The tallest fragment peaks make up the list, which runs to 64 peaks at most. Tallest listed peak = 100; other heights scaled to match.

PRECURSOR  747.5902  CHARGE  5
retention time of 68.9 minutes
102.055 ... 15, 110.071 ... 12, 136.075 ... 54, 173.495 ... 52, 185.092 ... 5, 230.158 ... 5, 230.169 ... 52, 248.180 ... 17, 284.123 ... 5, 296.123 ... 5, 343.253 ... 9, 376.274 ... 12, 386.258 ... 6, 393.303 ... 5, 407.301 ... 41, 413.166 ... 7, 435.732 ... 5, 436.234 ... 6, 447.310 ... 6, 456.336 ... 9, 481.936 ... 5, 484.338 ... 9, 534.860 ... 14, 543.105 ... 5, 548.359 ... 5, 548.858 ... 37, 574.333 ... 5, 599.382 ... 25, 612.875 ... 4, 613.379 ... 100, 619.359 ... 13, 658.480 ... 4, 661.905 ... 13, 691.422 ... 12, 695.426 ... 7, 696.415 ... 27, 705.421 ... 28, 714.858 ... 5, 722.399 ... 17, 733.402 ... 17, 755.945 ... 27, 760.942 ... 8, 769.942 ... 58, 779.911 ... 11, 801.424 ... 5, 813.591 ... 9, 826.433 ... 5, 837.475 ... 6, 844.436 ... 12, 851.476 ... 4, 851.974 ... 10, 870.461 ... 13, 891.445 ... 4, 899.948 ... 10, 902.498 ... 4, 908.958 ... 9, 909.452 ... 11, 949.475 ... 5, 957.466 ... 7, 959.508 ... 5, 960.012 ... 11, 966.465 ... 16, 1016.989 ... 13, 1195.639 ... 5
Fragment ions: 619.359: y3 +K[TMT6plex]QD, 733.402: y4 +N, 870.461: y5 +H, 435.732: y5++, 722.399: y8++ +TK[TMT6plex]D, 481.936: y8+++, 779.911: y9++ +D, 844.436: y10++ +E, 908.958: y11++ +E, 966.465: y12++ +D, 1016.989: y13++ +T, 343.253: b1 +[TMT6plex]-L, 456.336: b2 +L, 813.591: b3 +K[TMT6plex], 407.301: b3++, 484.338: b5++ +PG, 548.858: b6++ +E, 613.379: b7++ +E, 661.905: b8++ +P, 705.421: b9++ +S, 769.942: b10++ +E, 851.476: b11++ +Y, 959.508: b13++ +TD, 899.948: y11-H2O++, 957.466: y12-H2O++, 447.310: b4-NH3++, 696.415: b9-H2O++, 760.942: b10-H2O++, 185.092: internal PS, 284.123: internal PGE, 413.166: internal PGEE, 574.333: internal DTK[TMT6plex], 102.055: immonium E, 110.071: immonium H, 136.075: immonium Y, 230.169: cleaved tag, 909.452: y11++ iso1, 960.012: b13++ iso1
Best match: [TMT6plex]-LLK[TMT6plex]PGEEPSEYTDEEDTK[TMT6plex]DHNK[TMT6plex]QD
Match confidence: 0.99
PTMs: a TMT 6/10/11-plex tag on the N-terminus, a TMT 6/10/11-plex tag on K3, a TMT 6/10/11-plex tag on K18 and a TMT 6/10/11-plex tag on K22 | Molecular formula: C150[13C]16H261N35[15N]4O57 | Monoisotopic mass: 3732.9142 Da | Precursor mass error: +0.1 ppm | Bonds covered: 18 of 23 | From protein: Membrane-associated progesterone receptor component 1 (PGRMC2, A0A4X1VFE0) | Residues: 398-421 | Measured neutral mass: 3732.915 Da | Residues whose order the peaks leave open: P4-G5, T17-D19, K22-D24

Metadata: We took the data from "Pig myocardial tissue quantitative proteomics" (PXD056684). Derived from Sus scrofa domesticus. Sample conditions: strain: Large White; material: myocardial tissue. For digestion, trypsin was used. The instrument was Orbitrap Fusion, and the fragmentation method was HCD.